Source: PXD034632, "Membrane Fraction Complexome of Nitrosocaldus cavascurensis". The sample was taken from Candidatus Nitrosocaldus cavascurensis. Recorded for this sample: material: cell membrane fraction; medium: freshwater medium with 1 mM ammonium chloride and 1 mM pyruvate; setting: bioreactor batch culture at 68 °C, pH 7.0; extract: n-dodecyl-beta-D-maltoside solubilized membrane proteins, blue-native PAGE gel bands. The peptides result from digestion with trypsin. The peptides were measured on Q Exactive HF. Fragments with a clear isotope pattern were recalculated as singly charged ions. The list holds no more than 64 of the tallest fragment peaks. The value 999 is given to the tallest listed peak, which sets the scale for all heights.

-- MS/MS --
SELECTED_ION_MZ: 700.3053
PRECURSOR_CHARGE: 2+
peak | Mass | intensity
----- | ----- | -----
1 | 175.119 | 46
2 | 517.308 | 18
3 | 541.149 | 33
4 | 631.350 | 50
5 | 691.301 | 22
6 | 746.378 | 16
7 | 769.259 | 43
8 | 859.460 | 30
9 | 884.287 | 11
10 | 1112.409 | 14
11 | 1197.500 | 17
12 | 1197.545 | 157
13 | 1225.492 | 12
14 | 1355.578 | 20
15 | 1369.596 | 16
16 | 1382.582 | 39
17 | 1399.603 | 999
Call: SDNSDLDNTQIR, carrying a sodium ion in place of a proton (+21.982 Da) at an undetermined site [0.90]
Peak labels:
y1 175.119
y4 517.308
b5 541.149
y5 631.350
p-18^2 691.301
y6 746.378
b7 769.259
y7 859.460
b10 1112.409
a11 1197.500
y10 1197.545
b11 1225.492
p 1399.603